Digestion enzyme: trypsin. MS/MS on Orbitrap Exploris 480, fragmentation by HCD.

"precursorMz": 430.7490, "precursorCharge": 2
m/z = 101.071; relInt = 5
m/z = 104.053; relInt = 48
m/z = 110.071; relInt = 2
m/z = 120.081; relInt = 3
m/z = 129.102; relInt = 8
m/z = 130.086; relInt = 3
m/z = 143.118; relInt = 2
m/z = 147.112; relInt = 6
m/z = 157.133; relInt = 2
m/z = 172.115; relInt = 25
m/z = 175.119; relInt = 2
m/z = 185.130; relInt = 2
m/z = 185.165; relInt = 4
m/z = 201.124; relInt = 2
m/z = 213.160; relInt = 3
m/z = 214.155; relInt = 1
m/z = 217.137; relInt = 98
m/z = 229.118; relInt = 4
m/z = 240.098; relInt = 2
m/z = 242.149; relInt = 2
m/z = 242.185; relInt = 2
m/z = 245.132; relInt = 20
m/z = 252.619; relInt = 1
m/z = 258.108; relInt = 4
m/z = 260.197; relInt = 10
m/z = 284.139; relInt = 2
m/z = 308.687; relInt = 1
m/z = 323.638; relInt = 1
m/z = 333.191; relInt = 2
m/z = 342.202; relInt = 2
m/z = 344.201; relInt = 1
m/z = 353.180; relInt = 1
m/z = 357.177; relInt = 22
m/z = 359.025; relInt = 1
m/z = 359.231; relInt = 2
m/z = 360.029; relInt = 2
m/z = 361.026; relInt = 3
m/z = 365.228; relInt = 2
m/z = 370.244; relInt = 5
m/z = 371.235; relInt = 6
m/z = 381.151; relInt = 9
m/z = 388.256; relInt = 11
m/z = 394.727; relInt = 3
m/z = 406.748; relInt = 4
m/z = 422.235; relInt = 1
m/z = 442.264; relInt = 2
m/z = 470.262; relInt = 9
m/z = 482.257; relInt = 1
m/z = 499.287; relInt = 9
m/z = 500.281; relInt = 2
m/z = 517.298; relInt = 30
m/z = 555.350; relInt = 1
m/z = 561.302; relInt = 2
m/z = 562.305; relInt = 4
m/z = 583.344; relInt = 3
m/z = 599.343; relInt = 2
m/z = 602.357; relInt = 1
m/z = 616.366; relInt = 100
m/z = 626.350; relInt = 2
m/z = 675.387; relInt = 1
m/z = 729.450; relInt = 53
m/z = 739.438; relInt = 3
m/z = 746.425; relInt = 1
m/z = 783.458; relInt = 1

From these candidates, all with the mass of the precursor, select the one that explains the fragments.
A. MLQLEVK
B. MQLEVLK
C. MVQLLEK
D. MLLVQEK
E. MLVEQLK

Candidate E. Looking at matched b and y ions, we get 6 for A, 4 for B, 3 for C, 6 for D and 10 for E.

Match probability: 99%
Fragment assignments:
ion	m/z
Imm-Q	101.071
Imm-M	104.053
y1-H2O	129.102
y1-NH3	130.086
y1	147.112
internal-LV-CO	185.165
internal-VE-CO	201.124
internal-LV	213.160
internal-QL-CO	214.155
a2	217.137
internal-VE	229.118
internal-EQ-H2O	240.098
internal-QL	242.149
y2-H2O	242.185
b2	245.132
internal-EQ	258.108
y2	260.197
y5++	308.687
internal-LVE	342.202
b3	344.201
internal-VEQ	357.177
y6++	365.228
y3-H2O	370.244
y3	388.256
parent-NH3++	422.235
internal-LVEQ	470.262
y4-H2O	499.287
y4	517.298
y5-NH3	599.343
y5	616.366
y6	729.450